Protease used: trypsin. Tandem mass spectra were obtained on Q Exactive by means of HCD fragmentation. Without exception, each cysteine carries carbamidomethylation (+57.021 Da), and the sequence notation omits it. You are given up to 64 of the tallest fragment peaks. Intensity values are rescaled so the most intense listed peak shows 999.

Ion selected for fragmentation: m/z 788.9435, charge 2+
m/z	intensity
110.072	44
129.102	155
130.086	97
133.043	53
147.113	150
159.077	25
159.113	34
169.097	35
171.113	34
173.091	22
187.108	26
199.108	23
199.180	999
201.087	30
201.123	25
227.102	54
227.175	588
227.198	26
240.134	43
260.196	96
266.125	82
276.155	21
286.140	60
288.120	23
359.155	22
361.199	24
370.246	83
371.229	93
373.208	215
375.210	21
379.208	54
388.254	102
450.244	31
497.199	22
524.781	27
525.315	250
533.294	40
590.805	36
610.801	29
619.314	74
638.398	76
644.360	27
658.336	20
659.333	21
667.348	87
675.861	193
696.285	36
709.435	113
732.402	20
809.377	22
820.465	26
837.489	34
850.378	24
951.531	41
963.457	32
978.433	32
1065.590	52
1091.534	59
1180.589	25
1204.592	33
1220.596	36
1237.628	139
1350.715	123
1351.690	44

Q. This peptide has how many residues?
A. 14 residues in total.

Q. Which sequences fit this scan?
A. LILGDNNQALHQLK
Reliability: 0.99

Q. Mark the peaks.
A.
110.072 H immonium
129.102 y(1)-H2O
130.086 y(1)-NH3
147.113 y(1)
171.113 int LG
199.180 a(2)
227.175 b(2)
260.196 y(2)
266.125 int HQ
286.140 int LGD
370.246 y(3)-H2O
371.229 y(3)-NH3
379.208 int LHQ
388.254 y(3)
450.244 int QALH
524.781 y(9)-NH3++
525.315 y(4)
533.294 y(9)++
590.805 y(10)++
610.801 y(11)-NH3++
619.314 y(11)++
638.398 y(5)
667.348 y(12)-NH3++
675.861 y(12)++
709.435 y(6)
732.402 y(13)++
820.465 y(7)-NH3
837.489 y(7)
951.531 y(8)
1065.590 y(9)
1220.596 y(11)-NH3
1237.628 y(11)
1350.715 y(12)